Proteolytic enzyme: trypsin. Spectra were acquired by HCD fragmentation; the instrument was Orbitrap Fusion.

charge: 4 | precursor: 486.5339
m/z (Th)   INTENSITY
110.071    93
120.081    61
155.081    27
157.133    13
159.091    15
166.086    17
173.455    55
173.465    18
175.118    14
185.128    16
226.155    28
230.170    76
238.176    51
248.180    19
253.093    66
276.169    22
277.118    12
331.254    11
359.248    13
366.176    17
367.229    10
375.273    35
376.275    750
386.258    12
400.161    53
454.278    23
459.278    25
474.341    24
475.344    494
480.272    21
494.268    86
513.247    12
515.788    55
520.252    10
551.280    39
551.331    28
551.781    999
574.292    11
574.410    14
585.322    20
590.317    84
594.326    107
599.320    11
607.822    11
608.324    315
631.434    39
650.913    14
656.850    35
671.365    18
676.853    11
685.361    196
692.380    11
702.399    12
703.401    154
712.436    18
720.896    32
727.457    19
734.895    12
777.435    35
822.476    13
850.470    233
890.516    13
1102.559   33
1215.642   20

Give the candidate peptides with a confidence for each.
[+229.1629]-GTAMIFHDIPGVVK[+229.1629]
Conf.: confident, 99%
Other contenders: none

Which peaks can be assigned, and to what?
imm(H) = 110.071; imm(F) = 120.081; internal PG = 155.081; intact tag = 230.170; y2^2 = 238.176; internal HD = 253.093; y1-NH3 = 359.248; internal HDI = 366.176; y1 = 376.275; internal FHD = 400.161; b3 = 459.278; y2 = 475.344; b7^2 = 494.268; internal IFHD = 513.247; b8^2 = 551.781; y3 = 574.410; b4 = 590.317; b9-H2O^2 = 599.320; b9^2 = 608.324; y4 = 631.434; b10^2 = 656.850; b11^2 = 685.361; b5 = 703.401; b12^2 = 734.895; a6 = 822.476; b6 = 850.470; b8 = 1102.559; b9 = 1215.642

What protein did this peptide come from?
Nuclear pore membrane glycoprotein 210-like (NUP210L, Q5VU65), residues 1534 to 1547.

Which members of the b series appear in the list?
b3, b4, b5, b6, b7, b8, b9, b10, b11 and b12.

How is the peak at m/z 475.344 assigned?
Assignment for m/z 475.344: y2, i.e. the last 2 residues (VK), charge 1+.

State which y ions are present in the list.
y1, y2, y3 and y4.